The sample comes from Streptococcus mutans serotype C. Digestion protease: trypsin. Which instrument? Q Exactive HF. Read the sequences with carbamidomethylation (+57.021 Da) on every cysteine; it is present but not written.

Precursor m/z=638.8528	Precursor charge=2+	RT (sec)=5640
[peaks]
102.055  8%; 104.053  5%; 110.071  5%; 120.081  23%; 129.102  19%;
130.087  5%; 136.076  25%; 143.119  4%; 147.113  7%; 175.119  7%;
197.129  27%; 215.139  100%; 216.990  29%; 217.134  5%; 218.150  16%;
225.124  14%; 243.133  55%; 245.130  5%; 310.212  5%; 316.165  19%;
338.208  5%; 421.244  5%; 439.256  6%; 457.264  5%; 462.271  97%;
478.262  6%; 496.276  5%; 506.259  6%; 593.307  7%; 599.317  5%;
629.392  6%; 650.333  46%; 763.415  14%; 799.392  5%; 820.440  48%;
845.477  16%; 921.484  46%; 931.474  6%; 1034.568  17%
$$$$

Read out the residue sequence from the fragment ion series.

Charge 2+ and m/z 638.8528 put the neutral mass of the precursor at 1275.691 Da.

Reading the y ions from the C-terminus, with water plus a proton (19.018) as the start:
y1 147.113: +128.095 = K
y2 218.150: +71.037 = A
y4 462.271: +244.121 = perhaps F + P, or L/I + M (order unknown)
y5 593.307: +131.036 = M
y6 650.333: +57.026 = G
y7 763.415: +113.082 = L/I
y8 820.440: +57.025 = G
y9 921.484: +101.044 = T
y10 1034.568: +113.084 = L/I
Beyond the last y ion, up to the whole peptide (MH+): 242.13 = perhaps E + L/I, or K + N (order unknown)

In the b series, reading runs from the N-terminus and begins at a proton (1.007):
b2 243.133: +242.126 = perhaps E + L/I, or K + N (order unknown)
b4 457.264: +214.131 = perhaps L/I + T (order unknown)

From these steps alone: (242.126 Da)LTGLGM(244.121 Da)AK. Each L may be isoleucine.

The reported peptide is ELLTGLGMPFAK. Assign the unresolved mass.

The gap of 242.126 is EL, calculated 242.127.
The gap of 244.121 is PF, calculated 244.121.
The peptide's calculated mass is 1275.690 Da.

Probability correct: 0.99
Assignments: 102.055 is a1; 104.053 is M immonium; 120.081 is F immonium; 129.102 is y1-H2O; 130.087 is y1-NH3; 147.113 is y1; 215.139 is a2; 217.134 is internal-PF-CO; 218.150 is y2; 225.124 is b2-H2O; 243.133 is b2; 245.130 is internal-PF; 316.165 is internal-PFA; 338.208 is b3-H2O; 439.256 is b4-H2O; 457.264 is b4; 462.271 is y4; 496.276 is b5-H2O; 593.307 is y5; 650.333 is y6; 763.415 is y7; 820.440 is y8; 921.484 is y9; 1034.568 is y10